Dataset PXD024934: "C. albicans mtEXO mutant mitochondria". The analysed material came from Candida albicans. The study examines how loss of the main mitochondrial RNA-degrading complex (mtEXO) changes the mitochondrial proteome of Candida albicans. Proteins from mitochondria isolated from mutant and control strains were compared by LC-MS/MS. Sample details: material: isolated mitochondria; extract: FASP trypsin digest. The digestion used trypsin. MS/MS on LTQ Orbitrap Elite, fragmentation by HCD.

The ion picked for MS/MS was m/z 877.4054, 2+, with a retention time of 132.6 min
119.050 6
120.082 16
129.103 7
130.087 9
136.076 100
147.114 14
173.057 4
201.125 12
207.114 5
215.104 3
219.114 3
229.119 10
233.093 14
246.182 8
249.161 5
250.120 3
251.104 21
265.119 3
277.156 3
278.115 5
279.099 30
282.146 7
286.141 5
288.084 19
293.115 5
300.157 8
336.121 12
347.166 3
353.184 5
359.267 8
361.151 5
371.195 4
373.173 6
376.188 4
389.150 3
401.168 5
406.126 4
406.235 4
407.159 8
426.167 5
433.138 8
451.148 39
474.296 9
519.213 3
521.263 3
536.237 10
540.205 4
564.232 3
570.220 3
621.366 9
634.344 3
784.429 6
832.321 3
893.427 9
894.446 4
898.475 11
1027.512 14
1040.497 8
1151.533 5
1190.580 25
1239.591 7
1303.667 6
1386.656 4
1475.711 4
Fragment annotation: 147.114: y1, 246.182: y2, 359.267: y3, 474.296: y4, 621.366: y5, 784.429: y6, 898.475: y7, 1027.512: y8, 1190.580: y9, 1303.667: y10, 1475.711: y12, 279.099: b2, 336.121: b3, 451.148: b4, 564.232: b5, 129.103: y1-H2O, 130.087: y1-NH3, 433.138: b4-H2O, 251.104: a2, 536.237: a5, 173.057: int(DG), 201.125: int(DI-CO), 229.119: int(DI), 249.161: int(IY-CO), 250.120: int(NY-CO), 265.119: int(YE-CO), 277.156: int(IY), 278.115: int(NY), 286.141: int(GDI), 288.084: int(DGD), 293.115: int(YE), 376.188: int(FDL), 389.150: int(YEN-H2O), 401.168: int(DGDI), 407.159: int(YEN), 426.167: int(YFD), 570.220: int(YENY), 120.082: F immonium, 136.076: Y immonium
Peptide call: YDGDIYENYFDLVK, near certain
Elemental formula: C82H112N16O27
Precursor mass error: +4.5 ppm
Intensity explained: 78%
Cleavages seen: 12 of 13
Observed mass: 1752.796 Da
Stretches of unproven order: Y1-D2